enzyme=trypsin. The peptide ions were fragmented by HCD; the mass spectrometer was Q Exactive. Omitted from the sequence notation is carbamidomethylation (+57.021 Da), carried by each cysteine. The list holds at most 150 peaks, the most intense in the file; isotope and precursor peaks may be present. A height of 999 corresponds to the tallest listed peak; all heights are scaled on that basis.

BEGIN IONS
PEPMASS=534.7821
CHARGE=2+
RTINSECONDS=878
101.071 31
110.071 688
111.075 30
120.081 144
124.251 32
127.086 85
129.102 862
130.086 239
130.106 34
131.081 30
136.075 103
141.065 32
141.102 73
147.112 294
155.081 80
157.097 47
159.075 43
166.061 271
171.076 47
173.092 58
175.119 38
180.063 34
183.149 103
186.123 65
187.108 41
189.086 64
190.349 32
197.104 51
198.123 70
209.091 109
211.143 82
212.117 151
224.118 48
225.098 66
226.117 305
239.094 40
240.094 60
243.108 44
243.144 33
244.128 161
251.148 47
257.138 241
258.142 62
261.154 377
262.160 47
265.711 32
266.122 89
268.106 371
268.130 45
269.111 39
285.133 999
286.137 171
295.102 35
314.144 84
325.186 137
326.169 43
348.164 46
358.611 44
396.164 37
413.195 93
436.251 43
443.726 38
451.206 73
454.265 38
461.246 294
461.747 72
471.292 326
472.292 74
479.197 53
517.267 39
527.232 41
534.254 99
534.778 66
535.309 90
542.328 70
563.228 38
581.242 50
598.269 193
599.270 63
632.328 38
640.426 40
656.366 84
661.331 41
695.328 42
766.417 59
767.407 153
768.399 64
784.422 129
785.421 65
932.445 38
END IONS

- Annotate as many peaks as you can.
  {"101.071": "Q immonium", "110.071": "H immonium", "111.075": "H immonium isotope", "120.081": "F immonium", "129.102": "y1-H2O+", "130.086": "y1-NH3+", "130.106": "y1-H2O+ isotope", "147.112": "y1+", "183.149": "int(PL-CO)", "211.143": "int(PL)", "243.108": "int(QN)", "243.144": "y2-H2O+", "244.128": "y2-NH3+", "257.138": "a2+", "258.142": "a2+ isotope", "261.154": "y2+", "262.160": "y2+ isotope", "266.122": "int(HQ)", "285.133": "b2+", "286.137": "b2+ isotope", "314.144": "int(QNA)", "325.186": "int(PLN)", "348.164": "b6++", "396.164": "b3-NH3+", "413.195": "b3+", "454.265": "y4-NH3+", "461.246": "y8++", "461.747": "y8++ isotope", "471.292": "y4+", "472.292": "y4+ isotope", "527.232": "b4+", "534.778": "p++", "542.328": "y5+", "581.242": "b5-NH3+", "598.269": "b5+", "599.270": "b5+ isotope", "656.366": "y6+", "695.328": "b6+", "767.407": "y7-NH3+", "784.422": "y7+", "785.421": "y7+ isotope"}

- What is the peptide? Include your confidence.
  FHQNAPLNK (0.99)